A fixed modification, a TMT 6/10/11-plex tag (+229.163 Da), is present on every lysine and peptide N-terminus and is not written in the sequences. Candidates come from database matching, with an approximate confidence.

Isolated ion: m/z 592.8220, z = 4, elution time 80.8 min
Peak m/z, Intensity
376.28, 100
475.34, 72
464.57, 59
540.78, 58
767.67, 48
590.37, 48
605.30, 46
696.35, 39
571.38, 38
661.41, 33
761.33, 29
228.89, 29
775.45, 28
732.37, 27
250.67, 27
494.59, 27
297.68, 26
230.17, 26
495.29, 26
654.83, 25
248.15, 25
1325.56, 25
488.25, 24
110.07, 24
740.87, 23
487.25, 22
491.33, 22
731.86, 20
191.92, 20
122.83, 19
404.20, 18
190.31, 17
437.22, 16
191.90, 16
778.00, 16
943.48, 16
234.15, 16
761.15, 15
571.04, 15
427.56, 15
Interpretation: GAHVFSN[Deamidated]HEVTAINADVK (good, 95%)
Theoretical neutral mass: 2367.2589 Da; Precursor error: +0.0 ppm; Share of listed intensity explained: 55%; Bond coverage: 12 of 17; Observed mass: 2367.259 Da; Order not shown by the fragments: G1-H3, F5-N7, T11-A12
Peaks accounted for:
| m/z | ion |
|---|---|
| 376.28 | y1+ |
| 475.34 | y2+ |
| 590.37 | y3+ |
| 661.41 | y4+ |
| 775.45 | y5+ |
| 495.29 | b3+ |
| 248.15 | b3++ |
| 297.68 | b4++ |
| 943.48 | b7+ |
| 540.78 | b8++ |
| 605.30 | b9++ |
| 654.83 | b10++ |
| 740.87 | b12++ |
| 696.35 | b11-H2O++ |
| 731.86 | b12-H2O++ |
| 110.07 | immonium H |
| 230.17 | whole tag |
| 732.37 | b12-H2O++ isotope |

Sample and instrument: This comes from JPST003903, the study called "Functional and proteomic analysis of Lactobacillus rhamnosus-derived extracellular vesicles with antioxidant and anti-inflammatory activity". Species of origin: Lacticaseibacillus rhamnosus. The sample: strain: BS-Pro-8 (KCTC 15876BP); material: bacterial vesicles (extracellular vesicles and cell-derived vesicles, pooled); method: TMT 6-plex, nano-LC C18, Orbitrap Exploris 480; tmt channels: extracellular vesicles and cell-derived vesicles. Enzymatic digestion was performed using trypsin. Fragmentation technique: HCD.